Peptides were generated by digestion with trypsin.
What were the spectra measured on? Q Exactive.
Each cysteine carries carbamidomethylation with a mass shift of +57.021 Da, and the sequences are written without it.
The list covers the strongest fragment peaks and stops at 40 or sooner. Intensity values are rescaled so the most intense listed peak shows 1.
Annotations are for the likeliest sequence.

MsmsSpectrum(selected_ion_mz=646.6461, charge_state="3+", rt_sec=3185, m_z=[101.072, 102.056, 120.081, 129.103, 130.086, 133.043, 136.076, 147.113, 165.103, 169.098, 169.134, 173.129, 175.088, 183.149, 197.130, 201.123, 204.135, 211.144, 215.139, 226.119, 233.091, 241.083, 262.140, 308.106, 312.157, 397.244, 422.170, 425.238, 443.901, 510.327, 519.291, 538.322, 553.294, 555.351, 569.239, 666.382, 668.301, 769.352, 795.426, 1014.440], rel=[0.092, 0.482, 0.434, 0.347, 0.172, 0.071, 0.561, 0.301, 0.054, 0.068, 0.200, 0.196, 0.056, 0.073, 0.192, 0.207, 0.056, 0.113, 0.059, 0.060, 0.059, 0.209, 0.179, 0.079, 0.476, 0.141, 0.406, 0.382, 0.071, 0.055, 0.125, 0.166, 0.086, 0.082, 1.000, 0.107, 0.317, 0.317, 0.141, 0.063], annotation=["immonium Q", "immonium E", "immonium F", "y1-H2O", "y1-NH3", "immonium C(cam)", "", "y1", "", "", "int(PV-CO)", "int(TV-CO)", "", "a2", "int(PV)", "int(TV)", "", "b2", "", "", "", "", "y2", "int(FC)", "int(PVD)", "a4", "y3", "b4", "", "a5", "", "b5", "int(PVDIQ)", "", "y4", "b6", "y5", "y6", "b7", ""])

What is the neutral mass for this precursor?
That works out to 1936.916 Da: (m/z − 1.00728) × 3.

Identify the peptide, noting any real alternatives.
IPVDIQEEGSTTVFCDK (confidence 99%)